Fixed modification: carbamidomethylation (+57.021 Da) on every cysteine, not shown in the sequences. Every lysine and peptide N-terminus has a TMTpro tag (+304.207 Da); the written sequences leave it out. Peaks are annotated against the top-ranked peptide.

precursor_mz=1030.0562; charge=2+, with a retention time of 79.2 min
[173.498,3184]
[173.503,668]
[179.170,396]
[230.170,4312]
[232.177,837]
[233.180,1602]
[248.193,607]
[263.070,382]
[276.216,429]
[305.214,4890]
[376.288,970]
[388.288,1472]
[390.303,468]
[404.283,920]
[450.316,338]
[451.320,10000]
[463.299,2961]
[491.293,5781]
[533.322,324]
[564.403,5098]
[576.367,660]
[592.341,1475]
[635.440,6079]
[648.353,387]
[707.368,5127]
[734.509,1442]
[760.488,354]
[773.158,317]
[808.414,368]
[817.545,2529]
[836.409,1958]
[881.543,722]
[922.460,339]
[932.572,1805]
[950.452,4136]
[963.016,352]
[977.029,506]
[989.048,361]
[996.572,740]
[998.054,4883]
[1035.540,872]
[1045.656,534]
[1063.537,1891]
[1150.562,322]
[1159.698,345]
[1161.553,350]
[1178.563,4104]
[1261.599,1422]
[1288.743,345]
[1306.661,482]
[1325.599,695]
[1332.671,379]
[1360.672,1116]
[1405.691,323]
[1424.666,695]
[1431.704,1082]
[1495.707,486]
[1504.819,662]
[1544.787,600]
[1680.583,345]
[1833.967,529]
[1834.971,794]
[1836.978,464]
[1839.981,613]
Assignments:
* 451.32 = y1
* 564.40 = y2
* 635.44 = y3
* 734.51 = y4
* 881.54 = y5
* 996.57 = y6
* 491.29 = b1
* 592.34 = b2
* 707.37 = b3
* 836.41 = b4
* 950.45 = b5
* 1063.54 = b6
* 1178.56 = b7
* 1325.60 = b8
* 1424.67 = b9
* 1495.71 = b10
* 817.55 = y5-CH4SO
* 932.57 = y6-CH4SO
* 1045.66 = y7-CH4SO
* 1159.70 = y8-CH4SO
* 1288.74 = y9-CH4SO
* 1504.82 = y11-CH4SO
* 1261.60 = b8-CH4SO
* 1360.67 = b9-CH4SO
* 1431.70 = b10-CH4SO
* 1544.79 = b11-CH4SO
* 463.30 = a1
* 808.41 = a4
* 922.46 = a5
* 1035.54 = a6
* 1150.56 = a7
* 998.05 = p-CH4SO(2+)
* 263.07 = int(DM[Oxidation])
* 305.21 = intact tag
Rank 1: WTDENIDM[Oxidation]VALK
Estimated confidence: firm
Formula: C79[13C]14H149N17[15N]4O28S
Calculated monoisotopic mass: 2058.0953 Da
Error: +1.2 ppm
Bonds covered: 11 of 11
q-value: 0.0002
Protein match: Cytoplasmic dynein 1 heavy chain 1 (Dync1h1, P38650)
Species: Rattus norvegicus
Neutral mass: 2058.098 Da

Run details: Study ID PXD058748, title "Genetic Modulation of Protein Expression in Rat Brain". The sample analysed here came from Rattus norvegicus. The protease here was trypsin. How were the spectra acquired? On Orbitrap Fusion, using HCD.